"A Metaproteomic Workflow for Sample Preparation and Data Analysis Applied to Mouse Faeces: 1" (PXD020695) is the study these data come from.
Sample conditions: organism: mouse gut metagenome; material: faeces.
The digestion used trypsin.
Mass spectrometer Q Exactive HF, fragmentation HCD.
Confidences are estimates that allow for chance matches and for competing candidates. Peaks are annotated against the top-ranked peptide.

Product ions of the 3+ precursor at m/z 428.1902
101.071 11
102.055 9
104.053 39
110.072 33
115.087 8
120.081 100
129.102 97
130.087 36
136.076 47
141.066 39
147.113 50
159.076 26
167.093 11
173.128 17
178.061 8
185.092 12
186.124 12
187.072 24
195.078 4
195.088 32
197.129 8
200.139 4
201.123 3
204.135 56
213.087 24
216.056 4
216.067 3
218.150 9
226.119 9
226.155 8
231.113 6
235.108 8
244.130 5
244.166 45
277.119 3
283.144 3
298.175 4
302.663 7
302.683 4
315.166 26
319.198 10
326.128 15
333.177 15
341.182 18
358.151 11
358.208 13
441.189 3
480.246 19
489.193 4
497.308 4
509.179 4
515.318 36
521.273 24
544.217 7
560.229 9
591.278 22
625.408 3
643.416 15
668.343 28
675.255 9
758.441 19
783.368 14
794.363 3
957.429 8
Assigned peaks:
m/z 147.113: y1+ +K
m/z 204.135: y2+ +G
m/z 333.177: y3+ +E
m/z 167.093: y3++
m/z 480.246: y4+ +F
m/z 794.363: y7+ +ADQ
m/z 957.429: y8+ +Y
m/z 326.128: b3+ +MGH
m/z 489.193: b4+ +Y
m/z 560.229: b5+ +A
m/z 675.255: b6+ +D
m/z 129.102: y1-H2O+
m/z 130.087: y1-NH3+
m/z 186.124: y2-H2O+
m/z 315.166: y3-H2O+
m/z 591.278: y5-NH3+
m/z 159.076: int AD-CO
m/z 187.072: int AD
m/z 195.088: int GH
m/z 235.108: int YA
m/z 277.119: int FE
m/z 358.151: int GHY
m/z 101.071: Q immonium
m/z 102.055: E immonium
m/z 104.053: M immonium
m/z 110.072: H immonium
m/z 120.081: F immonium
m/z 136.076: Y immonium
Leading candidate: MGHYADQFEGK
Estimated confidence: 0.99
Bonds covered: 8 of 10
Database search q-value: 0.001
Residues whose order the peaks leave open: M1-H3